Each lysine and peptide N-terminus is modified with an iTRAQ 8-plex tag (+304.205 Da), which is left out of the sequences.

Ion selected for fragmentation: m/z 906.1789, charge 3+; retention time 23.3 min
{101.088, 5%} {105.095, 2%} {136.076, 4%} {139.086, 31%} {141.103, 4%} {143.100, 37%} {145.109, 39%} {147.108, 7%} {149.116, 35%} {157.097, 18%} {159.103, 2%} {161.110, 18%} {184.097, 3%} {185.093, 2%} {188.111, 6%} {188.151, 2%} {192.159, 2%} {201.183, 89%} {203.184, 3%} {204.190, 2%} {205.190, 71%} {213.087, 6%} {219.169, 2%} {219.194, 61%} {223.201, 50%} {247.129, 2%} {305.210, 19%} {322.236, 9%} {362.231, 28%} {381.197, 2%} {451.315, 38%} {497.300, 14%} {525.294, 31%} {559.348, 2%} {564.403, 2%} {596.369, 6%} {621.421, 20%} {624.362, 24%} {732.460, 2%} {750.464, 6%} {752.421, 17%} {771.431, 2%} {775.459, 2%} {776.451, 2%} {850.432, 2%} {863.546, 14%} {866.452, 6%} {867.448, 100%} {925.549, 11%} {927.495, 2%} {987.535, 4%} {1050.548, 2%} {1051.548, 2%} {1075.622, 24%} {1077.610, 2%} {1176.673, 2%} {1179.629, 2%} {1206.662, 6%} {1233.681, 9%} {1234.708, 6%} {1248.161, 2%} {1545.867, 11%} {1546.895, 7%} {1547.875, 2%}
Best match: GYVQDPSKGTPDLEGLK (near certain)
Modified residues: only the fixed ones; Explained intensity: 40%; Bond coverage: 14 of 16; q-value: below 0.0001; Source protein: Apolipoprotein A-I-1-like (A0A3Q1F658); Species: Acanthochromis polyacanthus; Order not fixed by the main ion series: P6-S7, P11-D12
Ions assigned: [(136.076, "Imm-Y"), (305.210, "tag ion"), (362.231, "b1+"), (451.315, "y1+"), (497.300, "a2+"), (525.294, "b2+"), (564.403, "y2+"), (596.369, "a3+"), (621.421, "y3+"), (624.362, "b3+"), (732.460, "y4-H2O+"), (750.464, "y4+"), (752.421, "b4+"), (775.459, "int. PSKGT"), (850.432, "b5-NH3+"), (863.546, "y5+"), (867.448, "b5+"), (925.549, "y12++"), (927.495, "b12++"), (1051.548, "b7+"), (1075.622, "y7+"), (1176.673, "y8+"), (1233.681, "y9+")]

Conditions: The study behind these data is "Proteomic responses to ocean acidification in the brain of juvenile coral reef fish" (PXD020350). The origin of the sample is Acanthochromis polyacanthus. Digestion of the proteins employed trypsin. Instrument: Q Exactive HF.